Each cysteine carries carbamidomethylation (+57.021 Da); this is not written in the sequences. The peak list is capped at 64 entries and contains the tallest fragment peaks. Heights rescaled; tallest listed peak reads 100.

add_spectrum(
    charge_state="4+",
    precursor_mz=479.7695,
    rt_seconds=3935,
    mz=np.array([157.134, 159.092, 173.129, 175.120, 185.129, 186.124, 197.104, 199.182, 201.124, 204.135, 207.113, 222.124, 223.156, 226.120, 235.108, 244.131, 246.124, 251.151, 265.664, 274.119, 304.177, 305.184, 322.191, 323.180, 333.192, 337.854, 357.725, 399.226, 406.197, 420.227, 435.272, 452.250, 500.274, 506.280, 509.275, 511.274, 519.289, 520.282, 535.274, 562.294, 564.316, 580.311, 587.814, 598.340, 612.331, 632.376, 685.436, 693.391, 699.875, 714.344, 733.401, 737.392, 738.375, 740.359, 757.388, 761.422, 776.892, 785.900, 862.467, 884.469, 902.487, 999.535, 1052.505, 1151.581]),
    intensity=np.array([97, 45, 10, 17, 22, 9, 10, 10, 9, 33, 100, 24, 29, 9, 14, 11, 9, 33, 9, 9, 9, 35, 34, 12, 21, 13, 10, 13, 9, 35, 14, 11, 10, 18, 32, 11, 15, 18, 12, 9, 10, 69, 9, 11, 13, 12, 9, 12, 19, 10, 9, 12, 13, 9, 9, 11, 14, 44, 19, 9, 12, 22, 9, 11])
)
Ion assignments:
ion	m/z
y(2)	204.135
y(3)	305.184
y(4)	452.250
y(5)	509.275
y(6)	580.311
y(7)	693.391
y(12)++	587.814
b(2)	185.129
b(3)	322.191
b(4)	435.272
b(12)++	612.331
y(2)-H2O	186.124
y(6)-H2O	562.294
b(3)-H2O	304.177
a(2)	157.134
Likeliest peptide: AIHLIGHSLGSHIAGFTGK
Chance of being right: 99%
Modified residues: none | Molecular formula: C87H138N26O23 | Share of listed intensity explained: 33% | Bonds covered: 10 of 18 | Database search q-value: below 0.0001 | Precursor neutral mass: 1915.049 Da
Probable co-eluting peptide: IAYGDGVDKHTELVSWK (4+, m/z 480.25): y(2) 333.192, y(3) 420.227, y(4) 519.289, y(5) 632.376, y(6) 761.422, y(7) 862.467

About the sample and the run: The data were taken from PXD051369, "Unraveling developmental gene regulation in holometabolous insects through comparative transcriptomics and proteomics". The sample comes from Bombyx mori. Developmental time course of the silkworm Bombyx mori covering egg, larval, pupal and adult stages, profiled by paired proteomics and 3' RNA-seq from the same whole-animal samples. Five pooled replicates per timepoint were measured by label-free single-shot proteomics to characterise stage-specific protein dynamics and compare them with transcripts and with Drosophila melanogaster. Experimental condition: material: whole animal; time: pupa, day 3 post-pupation; stage: pupa. Digestion was done with trypsin. These are HCD spectra acquired on Orbitrap Exploris 480.